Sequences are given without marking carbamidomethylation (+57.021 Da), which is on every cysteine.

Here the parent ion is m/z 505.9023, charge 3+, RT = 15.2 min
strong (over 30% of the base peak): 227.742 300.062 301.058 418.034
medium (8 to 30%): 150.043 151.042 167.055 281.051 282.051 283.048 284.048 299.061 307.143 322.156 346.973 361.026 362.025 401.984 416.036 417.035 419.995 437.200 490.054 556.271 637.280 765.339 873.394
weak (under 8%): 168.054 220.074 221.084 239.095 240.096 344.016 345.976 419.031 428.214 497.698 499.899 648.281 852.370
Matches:
  PTTQQSPQDEQEK | 90%
Error: +0.1 ppm
Intensity explained: 11%
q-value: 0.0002
Neutral mass: 1514.685 Da
Order not shown by the fragments: P1-Q4, P7-Q8, D9-K13
Annotated peaks:
m/z 428.214: b4
m/z 437.200: y7++
m/z 499.899: p-H2O+++
m/z 556.271: b5
m/z 648.281: y5
m/z 873.394: y7

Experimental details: Digestion of the proteins employed trypsin. Precursors were fragmented using HCD.